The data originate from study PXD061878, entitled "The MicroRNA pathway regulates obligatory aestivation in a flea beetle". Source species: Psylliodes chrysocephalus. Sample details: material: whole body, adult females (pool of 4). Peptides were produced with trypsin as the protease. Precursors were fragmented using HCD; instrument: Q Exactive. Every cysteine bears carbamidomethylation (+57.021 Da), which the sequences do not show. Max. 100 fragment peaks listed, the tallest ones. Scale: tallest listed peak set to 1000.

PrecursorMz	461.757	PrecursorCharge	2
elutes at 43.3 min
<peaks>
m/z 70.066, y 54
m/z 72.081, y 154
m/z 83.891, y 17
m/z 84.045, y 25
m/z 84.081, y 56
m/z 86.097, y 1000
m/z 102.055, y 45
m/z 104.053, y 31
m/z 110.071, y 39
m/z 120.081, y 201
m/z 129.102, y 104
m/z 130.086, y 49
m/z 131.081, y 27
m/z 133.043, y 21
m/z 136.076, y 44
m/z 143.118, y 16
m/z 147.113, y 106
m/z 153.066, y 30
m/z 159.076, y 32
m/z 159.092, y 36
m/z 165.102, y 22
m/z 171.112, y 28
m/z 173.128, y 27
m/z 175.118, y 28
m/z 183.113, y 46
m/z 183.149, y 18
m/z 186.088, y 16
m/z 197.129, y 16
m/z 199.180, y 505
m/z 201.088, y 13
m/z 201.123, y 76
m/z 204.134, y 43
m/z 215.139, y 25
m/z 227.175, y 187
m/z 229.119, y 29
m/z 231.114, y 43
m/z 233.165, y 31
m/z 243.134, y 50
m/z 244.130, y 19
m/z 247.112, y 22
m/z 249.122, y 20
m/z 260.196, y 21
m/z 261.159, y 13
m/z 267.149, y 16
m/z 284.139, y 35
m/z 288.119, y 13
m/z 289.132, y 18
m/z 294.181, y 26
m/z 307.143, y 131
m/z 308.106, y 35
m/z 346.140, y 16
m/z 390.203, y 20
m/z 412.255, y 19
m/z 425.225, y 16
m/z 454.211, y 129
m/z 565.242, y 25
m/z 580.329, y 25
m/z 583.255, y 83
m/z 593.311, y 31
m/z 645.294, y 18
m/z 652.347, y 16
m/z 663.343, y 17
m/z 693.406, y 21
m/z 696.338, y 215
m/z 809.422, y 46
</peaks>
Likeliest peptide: LLLEFCK
Conf.: 99%
PTMs: only the fixed ones; Monoisotopic mass: 921.4994 Da; Bonds covered: 6 of 6; Source protein: Fatty acid synthase (PSYICH_LOCUS3221, A0A9P0G9W7); Precursor neutral mass: 921.499 Da
Fragment annotation:
E-H2O immonium 84.045
K-NH3 immonium 84.081
L/I immonium 86.097
E immonium 102.055
F immonium 120.081
y1-H2O 129.102
y1-NH3 130.086
C(cam) immonium 133.043
y1 147.113
a2 199.180
internal LE-CO 215.139
b2 227.175
internal LE 243.134
y2-H2O 289.132
y2 307.143
internal FC 308.106
internal LEF 390.203
y3 454.211
y4-H2O 565.242
y4 583.255
y5 696.338
y6 809.422